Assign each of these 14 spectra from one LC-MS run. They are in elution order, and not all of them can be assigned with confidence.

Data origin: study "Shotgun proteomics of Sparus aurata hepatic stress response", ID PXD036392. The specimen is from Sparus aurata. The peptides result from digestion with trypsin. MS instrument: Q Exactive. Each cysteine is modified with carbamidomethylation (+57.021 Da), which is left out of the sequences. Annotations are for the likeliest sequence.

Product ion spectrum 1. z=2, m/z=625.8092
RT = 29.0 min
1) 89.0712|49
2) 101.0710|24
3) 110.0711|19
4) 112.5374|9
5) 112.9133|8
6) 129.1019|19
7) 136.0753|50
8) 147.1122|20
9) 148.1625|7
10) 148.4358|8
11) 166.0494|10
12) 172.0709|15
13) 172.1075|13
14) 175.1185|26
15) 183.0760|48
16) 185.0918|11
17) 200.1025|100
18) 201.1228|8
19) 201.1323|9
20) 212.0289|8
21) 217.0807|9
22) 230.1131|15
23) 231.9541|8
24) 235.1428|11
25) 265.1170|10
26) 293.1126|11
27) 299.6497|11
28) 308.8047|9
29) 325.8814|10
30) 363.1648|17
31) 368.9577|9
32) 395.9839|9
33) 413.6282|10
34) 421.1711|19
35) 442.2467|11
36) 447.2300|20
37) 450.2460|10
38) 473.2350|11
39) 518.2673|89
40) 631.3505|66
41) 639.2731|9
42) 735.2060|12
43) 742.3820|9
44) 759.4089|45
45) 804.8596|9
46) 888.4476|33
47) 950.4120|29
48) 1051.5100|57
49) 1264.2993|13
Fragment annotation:
175.1185,y1
447.2300,y4
518.2673,y5
631.3505,y6
759.4089,y7
888.4476,y8
1051.5100,y9
200.1025,b2
363.1648,b3
742.3820,y7-NH3
183.0760,b2-NH3
172.1075,a2
265.1170,int. YE-CO
293.1126,int. YE
421.1711,int. QYE
101.0710,imm. Q
136.0753,imm. Y
Peptide: AQYEQIAANSR
Match confidence: confident, 99%
Competing matches: none
Error: -1.0 ppm | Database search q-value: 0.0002 | Source protein: Keratin 5 (LOC115584555, A0A671UA90) | Position in protein: 332-342 | Measured neutral mass: 1249.604 Da

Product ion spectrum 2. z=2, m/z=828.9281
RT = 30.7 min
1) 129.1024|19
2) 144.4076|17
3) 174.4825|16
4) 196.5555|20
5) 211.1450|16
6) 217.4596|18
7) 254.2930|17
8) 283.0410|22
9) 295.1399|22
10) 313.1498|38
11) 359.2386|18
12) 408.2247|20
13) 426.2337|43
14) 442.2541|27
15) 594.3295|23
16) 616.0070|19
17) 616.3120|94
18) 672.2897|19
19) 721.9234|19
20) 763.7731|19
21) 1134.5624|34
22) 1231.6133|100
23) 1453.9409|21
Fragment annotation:
594.3295,y6
1134.5624,y11
1231.6133,y12
616.3120,y12(2+)
211.1450,b2
426.2337,b4
408.2247,b4-H2O
295.1399,int. PSQ-H2O
313.1498,int. PSQ
Peptide: LPSQPPSQNNPGPPAR
Match confidence: probable, 90%
Competing matches: none
Error: +2.2 ppm | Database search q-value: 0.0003 | Source protein: Poly (ADP-ribose) polymerase family, member 12a (PARP12, A0A671YKI1) | Position in protein: 246-261 | Measured neutral mass: 1655.842 Da

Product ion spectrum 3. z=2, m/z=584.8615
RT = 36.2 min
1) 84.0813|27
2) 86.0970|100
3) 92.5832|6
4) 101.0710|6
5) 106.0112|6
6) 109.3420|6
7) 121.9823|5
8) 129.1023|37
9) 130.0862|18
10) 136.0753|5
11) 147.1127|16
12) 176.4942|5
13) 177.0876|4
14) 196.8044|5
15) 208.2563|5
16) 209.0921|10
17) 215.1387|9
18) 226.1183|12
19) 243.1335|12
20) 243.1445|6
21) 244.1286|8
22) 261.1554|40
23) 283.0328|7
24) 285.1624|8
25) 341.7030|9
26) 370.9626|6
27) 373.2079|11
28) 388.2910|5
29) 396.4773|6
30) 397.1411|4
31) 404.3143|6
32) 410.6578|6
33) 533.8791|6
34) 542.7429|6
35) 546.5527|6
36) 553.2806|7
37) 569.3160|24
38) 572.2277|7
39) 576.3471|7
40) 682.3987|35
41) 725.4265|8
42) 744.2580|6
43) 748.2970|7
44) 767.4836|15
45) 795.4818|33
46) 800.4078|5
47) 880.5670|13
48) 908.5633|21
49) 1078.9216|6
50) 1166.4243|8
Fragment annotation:
147.1127,y1
261.1554,y2
569.3160,b5
285.1624,b5(2+)
682.3987,b6
341.7030,b6(2+)
795.4818,b7
908.5633,b8
129.1023,y1-H2O
130.0862,y1-NH3
243.1445,y2-H2O
244.1286,y2-NH3
767.4836,a7
880.5670,a8
576.3471,prec-NH3(2+)
84.0813,imm. K-NH3
86.0970,imm. L/I
101.0710,imm. Q
Peptide: RAQVNILINK
Match confidence: confident, 99%
Competing matches: none
Error: -0.3 ppm | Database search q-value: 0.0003 | Source protein: Lysosome membrane protein 2-like (LOC115592573, A0A671V3F1) | Position in protein: 387-396 | Measured neutral mass: 1167.708 Da

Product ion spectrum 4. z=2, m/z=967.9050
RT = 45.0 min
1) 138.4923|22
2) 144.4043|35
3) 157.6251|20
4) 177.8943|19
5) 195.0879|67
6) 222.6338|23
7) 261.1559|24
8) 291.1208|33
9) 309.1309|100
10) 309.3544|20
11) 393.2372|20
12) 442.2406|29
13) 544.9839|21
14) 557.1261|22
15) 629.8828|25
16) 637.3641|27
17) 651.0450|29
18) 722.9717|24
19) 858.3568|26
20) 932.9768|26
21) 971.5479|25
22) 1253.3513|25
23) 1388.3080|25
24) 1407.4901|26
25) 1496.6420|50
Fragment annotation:
261.1559,y2
195.0879,b2
309.1309,b3
291.1208,b3-H2O
Peptide: GHNMPSDEDVSTCMINK
Match confidence: possible, 60%
Competing matches: none of these, possible, 40%
Measured neutral mass: 1933.795 Da

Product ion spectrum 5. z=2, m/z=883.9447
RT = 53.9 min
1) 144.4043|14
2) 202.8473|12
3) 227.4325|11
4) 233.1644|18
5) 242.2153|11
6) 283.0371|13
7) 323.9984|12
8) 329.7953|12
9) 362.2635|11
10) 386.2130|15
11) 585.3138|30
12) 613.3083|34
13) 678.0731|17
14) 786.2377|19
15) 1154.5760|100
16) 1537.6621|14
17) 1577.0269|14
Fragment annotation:
386.2130,y3
1154.5760,y10
613.3083,b5
233.1644,a2
585.3138,a5
Peptide: LFSQHPTVNDELPNR
Match confidence: possible, 60%
Competing matches: none of these, possible, 40%
Measured neutral mass: 1765.875 Da

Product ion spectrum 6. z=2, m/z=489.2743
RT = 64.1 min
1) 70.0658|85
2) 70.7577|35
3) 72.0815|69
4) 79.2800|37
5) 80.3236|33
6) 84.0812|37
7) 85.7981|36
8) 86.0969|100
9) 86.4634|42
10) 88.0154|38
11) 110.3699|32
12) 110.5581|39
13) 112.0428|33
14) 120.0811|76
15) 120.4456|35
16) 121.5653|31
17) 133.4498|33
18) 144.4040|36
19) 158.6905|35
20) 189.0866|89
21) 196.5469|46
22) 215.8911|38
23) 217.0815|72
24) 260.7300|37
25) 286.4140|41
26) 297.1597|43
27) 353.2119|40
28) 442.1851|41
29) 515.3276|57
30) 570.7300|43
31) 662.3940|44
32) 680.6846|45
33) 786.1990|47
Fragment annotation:
515.3276,y4
662.3940,y5
217.0815,b2
189.0866,a2
72.0815,imm. V
86.0969,imm. L/I
120.0811,imm. F
Peptide: SEVFVQLR
Match confidence: probable, 90%
Competing matches: none
Error: -0.1 ppm | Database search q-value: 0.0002 | Source protein: Glucose-6-phosphate 1-dehydrogenase (G6PD, A0A671XWC8) | Position in protein: 35-42 | Measured neutral mass: 976.534 Da

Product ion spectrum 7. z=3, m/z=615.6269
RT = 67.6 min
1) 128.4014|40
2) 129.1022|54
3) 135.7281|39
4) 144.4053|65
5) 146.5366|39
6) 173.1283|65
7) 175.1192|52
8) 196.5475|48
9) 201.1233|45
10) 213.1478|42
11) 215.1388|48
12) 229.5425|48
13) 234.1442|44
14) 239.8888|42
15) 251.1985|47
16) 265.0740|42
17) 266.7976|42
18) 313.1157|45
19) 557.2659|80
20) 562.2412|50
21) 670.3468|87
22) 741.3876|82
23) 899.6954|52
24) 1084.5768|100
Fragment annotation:
234.1442,y2
557.2659,y5
670.3468,y6
741.3876,y7
1084.5768,y10
201.1233,b2
129.1022,y1-H2O
173.1283,a2
Peptide: ISNSDEDPFVAIHADSK
Match confidence: probable, 90%
Competing matches: none
Error: +0.0 ppm | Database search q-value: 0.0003 | Measured neutral mass: 1843.859 Da

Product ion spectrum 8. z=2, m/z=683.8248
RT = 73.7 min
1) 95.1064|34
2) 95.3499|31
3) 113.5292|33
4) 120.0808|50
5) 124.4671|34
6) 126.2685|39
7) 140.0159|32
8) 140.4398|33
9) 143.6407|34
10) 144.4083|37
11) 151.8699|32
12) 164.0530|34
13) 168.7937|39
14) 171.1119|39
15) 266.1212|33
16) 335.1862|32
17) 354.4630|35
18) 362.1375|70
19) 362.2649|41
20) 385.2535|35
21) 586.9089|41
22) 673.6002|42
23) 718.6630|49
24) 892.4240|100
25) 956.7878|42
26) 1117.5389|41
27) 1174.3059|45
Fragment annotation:
892.4240,y8
362.1375,b3
120.0808,imm. F
Peptide: DVM[Oxidation]LPTGSFNNR
Match confidence: possible, 60%
Competing matches: none of these, possible, 40%
Measured neutral mass: 1365.635 Da

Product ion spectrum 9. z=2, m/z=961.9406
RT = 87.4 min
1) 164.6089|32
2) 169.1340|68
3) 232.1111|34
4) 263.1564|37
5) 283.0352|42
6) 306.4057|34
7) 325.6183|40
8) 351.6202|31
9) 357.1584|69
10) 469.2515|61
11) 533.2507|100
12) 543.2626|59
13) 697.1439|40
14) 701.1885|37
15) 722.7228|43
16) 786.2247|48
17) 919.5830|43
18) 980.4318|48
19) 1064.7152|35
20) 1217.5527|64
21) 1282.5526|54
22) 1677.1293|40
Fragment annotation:
533.2507,y5
980.4318,y9
543.2626,b5
469.2515,y5-CH4SO
1217.5527,y12-CH4SO
Peptide: VSPVCVAETADNFPGGM[Oxidation]R
Match confidence: possible, 60%
Competing matches: none of these, possible, 40%
Measured neutral mass: 1921.867 Da

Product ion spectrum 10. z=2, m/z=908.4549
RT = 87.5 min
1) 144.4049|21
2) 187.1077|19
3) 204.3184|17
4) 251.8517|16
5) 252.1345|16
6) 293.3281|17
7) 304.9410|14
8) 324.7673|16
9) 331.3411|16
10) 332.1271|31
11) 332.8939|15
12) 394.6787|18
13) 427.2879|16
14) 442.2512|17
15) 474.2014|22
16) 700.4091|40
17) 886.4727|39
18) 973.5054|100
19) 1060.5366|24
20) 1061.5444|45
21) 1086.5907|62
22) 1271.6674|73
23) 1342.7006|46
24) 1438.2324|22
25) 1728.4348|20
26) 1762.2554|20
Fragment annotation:
700.4091,y6
886.4727,y8
973.5054,y9
1086.5907,y10
1271.6674,y12
1342.7006,y13
474.2014,b5
332.1271,int. AME
Peptide: AAMEAAGQISGEALNNIR
Match confidence: probable, 90%
Competing matches: none
Error: +0.4 ppm | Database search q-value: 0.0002 | Source protein: Bile salt export pump (ABCB11, A0A671Y7U9) | Position in protein: 963-980 | Measured neutral mass: 1814.895 Da

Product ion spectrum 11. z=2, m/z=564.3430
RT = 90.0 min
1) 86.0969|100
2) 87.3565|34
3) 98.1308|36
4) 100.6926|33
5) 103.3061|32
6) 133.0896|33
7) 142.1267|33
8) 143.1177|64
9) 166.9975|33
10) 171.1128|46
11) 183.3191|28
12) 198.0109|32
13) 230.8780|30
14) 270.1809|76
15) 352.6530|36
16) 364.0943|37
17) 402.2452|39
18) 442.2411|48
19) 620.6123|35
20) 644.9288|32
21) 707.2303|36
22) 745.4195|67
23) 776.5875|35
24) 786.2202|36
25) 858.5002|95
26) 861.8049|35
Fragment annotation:
402.2452,y3
745.4195,y6
858.5002,y7
171.1128,b2
270.1809,b3
143.1177,a2
86.0969,imm. L/I
Peptide: GIVLTLEVQR
Match confidence: probable, 90%
Competing matches: none
Error: +0.4 ppm | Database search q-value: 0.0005 | Source protein: Serine hydroxymethyltransferase (SHMT1, A0A671WIA5) | Position in protein: 429-438 | Measured neutral mass: 1126.671 Da

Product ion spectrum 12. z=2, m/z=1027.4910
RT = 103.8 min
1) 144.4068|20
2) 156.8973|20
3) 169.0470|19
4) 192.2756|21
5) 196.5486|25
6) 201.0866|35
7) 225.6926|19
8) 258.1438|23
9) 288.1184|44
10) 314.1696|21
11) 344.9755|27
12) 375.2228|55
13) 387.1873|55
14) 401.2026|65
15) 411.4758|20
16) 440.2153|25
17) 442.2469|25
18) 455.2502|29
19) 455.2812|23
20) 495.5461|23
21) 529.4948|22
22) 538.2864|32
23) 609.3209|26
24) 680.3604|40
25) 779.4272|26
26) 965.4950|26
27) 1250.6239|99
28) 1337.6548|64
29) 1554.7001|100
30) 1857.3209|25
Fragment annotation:
201.0866,b2
288.1184,b3
401.2026,b4
Peptide: AESLEEFCRSLGHSYLR
Match confidence: possible, 60%
Competing matches: none of these, possible, 40%
Measured neutral mass: 2052.967 Da

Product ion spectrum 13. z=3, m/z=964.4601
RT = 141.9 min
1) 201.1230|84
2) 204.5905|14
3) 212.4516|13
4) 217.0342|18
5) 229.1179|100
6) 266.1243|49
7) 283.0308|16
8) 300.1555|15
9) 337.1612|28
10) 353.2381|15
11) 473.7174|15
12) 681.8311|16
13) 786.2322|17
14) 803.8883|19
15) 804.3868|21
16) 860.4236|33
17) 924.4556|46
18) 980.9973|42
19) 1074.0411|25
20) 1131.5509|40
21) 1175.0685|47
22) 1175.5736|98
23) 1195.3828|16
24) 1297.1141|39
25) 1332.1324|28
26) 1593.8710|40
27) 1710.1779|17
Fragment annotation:
803.8883,y14(2+)
860.4236,y15(2+)
924.4556,y16(2+)
980.9973,y17(2+)
1074.0411,y18(2+)
1131.5509,y19(2+)
1175.0685,y20(2+)
1332.1324,y23(2+)
229.1179,b2
300.1555,b3
473.7174,y8-NH3(2+)
201.1230,a2
804.3868,y14(2+) 13C
1175.5736,y20(2+) 13C
Peptide: VEADQSDWLQLLTQTAEESRSEAER
Match confidence: probable, 90%
Competing matches: none
Error: +0.1 ppm | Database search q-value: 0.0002 | Source protein: Ribosome binding protein 1b (LOC115581698, A0A671V3Q8) | Position in protein: 660-684 | Measured neutral mass: 2890.358 Da

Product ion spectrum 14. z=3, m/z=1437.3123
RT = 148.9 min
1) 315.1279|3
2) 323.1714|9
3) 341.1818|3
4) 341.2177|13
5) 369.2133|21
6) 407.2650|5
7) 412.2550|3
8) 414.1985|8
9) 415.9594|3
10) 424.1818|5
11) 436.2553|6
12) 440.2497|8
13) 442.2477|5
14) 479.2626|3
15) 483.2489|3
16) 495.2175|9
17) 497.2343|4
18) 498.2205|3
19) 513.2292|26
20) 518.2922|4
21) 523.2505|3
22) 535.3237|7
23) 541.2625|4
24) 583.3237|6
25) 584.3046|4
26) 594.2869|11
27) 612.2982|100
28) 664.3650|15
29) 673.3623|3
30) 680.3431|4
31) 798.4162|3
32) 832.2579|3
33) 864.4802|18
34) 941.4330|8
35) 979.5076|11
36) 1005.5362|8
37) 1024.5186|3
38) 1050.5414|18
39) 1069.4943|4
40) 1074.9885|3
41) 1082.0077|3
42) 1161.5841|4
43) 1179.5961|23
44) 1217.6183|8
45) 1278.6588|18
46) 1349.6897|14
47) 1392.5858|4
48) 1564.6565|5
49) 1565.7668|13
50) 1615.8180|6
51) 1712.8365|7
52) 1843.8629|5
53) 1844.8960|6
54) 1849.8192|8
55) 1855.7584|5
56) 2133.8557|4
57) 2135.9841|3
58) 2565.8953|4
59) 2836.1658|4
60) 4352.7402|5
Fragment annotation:
407.2650,y3
535.3237,y4
664.3650,y5
864.4802,y7
979.5076,y8
1050.5414,y9
1179.5961,y10
1278.6588,y11
1349.6897,y12
1565.7668,y14
1712.8365,y15
2135.9841,y18
1849.8192,y31(2+)
513.2292,b6
612.2982,b7
1843.8629,b17
518.2922,y4-NH3
1161.5841,y10-H2O
424.1818,b5-H2O
495.2175,b6-H2O
594.2869,b7-H2O
584.3046,a7
323.1714,int. PPQ
369.2133,int. PTAV
436.2553,int. PPQL
583.3237,int. PPQLF
Peptide: AGDPTAVPPQLFNEDQYCGNYEMFSEAVEADTVEQFLK
Match confidence: probable, 90%
Competing matches: none
Error: +0.2 ppm | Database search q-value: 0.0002 | Source protein: SH3 domain-binding glutamic acid-rich-like protein 3 (SH3BGRL3, A0A671UT64) | Position in protein: 61-98 | Measured neutral mass: 4308.915 Da